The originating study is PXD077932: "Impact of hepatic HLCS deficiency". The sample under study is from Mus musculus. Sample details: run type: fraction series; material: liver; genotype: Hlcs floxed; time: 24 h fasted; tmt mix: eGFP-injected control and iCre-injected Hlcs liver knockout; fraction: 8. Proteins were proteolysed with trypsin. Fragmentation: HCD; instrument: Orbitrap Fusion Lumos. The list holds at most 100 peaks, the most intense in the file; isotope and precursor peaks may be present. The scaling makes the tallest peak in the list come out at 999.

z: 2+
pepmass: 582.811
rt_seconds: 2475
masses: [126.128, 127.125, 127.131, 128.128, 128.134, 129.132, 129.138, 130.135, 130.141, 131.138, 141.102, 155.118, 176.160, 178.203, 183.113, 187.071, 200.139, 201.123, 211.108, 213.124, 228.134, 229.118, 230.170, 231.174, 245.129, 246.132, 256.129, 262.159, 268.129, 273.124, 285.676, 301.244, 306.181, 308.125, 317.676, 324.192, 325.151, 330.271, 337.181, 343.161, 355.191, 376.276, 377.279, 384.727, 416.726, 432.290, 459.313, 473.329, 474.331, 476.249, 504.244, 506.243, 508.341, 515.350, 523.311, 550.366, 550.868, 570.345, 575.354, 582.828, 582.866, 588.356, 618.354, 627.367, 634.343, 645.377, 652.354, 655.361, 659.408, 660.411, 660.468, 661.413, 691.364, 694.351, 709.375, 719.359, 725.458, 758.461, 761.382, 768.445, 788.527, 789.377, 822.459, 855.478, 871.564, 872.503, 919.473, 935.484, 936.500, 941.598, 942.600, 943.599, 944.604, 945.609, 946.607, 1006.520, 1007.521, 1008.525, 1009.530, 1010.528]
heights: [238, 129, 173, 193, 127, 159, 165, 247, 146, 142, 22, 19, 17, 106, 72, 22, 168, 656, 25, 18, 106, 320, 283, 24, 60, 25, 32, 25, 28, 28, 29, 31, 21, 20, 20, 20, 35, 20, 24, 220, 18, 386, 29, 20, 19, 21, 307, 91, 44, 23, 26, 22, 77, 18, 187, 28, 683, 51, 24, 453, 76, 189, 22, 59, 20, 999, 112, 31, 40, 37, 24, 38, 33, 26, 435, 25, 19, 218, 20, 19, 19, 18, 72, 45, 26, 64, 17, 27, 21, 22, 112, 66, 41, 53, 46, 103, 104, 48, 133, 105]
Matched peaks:
* 376.276 = y(1) +K[TMT6plex]
* 523.311 = y(2) +M[Oxidation]
* 652.354 = y(3) +E
* 709.375 = y(4) +G
* 355.191 = y(4)++
* 822.459 = y(5) +L
* 936.500 = y(6) +N
* 229.118 = b(2) +DL
* 343.161 = b(3) +N
* 459.313 = y(2)-CH4SO
* 588.356 = y(3)-CH4SO
* 634.343 = y(3)-H2O
* 645.377 = y(4)-CH4SO
* 691.364 = y(4)-H2O
* 758.461 = y(5)-CH4SO
* 872.503 = y(6)-CH4SO
* 919.473 = y(6)-NH3
* 211.108 = b(2)-H2O
* 325.151 = b(3)-H2O
* 201.123 = a(2)
* 230.170 = cleaved tag
* 126.128 = reporter
* 127.125 = reporter
* 127.131 = reporter
* 128.128 = reporter
* 128.134 = reporter
* 129.132 = reporter
* 129.138 = reporter
* 130.135 = reporter
* 130.141 = reporter
* 131.138 = reporter
* 231.174 = cleaved tag isotope
* 377.279 = y(1) isotope
Top hit: DLNLGEM[Oxidation]K[TMT6plex] (almost certain, 99%)
Modifications: oxidation on M7 and a TMT 6/10/11-plex tag on K8
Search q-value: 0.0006
Protein: Programmed cell death protein 4 (Pdcd4, Q61823)
Taxon: Mus musculus